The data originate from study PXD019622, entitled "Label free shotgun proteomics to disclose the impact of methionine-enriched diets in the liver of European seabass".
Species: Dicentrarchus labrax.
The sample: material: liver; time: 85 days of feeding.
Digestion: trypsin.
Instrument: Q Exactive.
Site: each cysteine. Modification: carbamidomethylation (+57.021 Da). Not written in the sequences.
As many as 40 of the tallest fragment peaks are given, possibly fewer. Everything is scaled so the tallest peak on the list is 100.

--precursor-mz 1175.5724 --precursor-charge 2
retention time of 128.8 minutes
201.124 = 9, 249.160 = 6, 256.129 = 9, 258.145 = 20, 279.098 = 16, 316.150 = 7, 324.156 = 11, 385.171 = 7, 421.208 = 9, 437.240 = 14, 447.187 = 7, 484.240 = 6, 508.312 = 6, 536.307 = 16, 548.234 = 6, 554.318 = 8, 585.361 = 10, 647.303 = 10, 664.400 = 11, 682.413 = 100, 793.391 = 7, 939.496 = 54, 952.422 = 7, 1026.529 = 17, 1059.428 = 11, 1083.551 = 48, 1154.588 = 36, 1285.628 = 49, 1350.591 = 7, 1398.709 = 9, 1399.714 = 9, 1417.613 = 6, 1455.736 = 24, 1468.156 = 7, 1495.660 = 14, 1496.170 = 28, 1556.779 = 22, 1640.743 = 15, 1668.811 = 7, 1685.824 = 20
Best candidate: YDLSSVETGIMAGSPCPPELVK
Probability correct: 99%
Theoretical neutral mass: 2349.1232 Da | Precursor mass error: +3.0 ppm | Share of listed intensity explained: 75% | Bonds covered: 12 of 21 | From protein: Medium-chain acyl-CoA ligase ACSF2, mitochondrial (acsf2, A0A8C4DG55) | Taxon: Dicentrarchus labrax | Neutral mass: 2349.130 Da | Residues whose order the peaks leave open: Y1-D2, L3-V6, P15-C16, P18-K22
Fragment annotation: int LS at 201.124; b2 at 279.098; int DLS at 316.150; int PPE at 324.156; int PPEL at 437.240; int PPELV at 536.307; b5-H2O at 548.234; y5 at 585.361; b6-H2O at 647.303; y6-H2O at 664.400; y6 at 682.413; y8 at 939.496; b9 at 952.422; y9 at 1026.529; y10 at 1083.551; y11 at 1154.588; y12 at 1285.628; y13 at 1398.709; y13 M+1 at 1399.714; y14 at 1455.736; y15 at 1556.779; y16-NH3 at 1668.811; y16 at 1685.824
Another precursor seems to contribute: TGVYIGVSGSEAGEAFSRDPEELLGYSMTGCQR, 3+, precursor 1175.21. Ions: b3 at 258.145; b4 at 421.208; y9 at 1059.428; y14 at 1640.743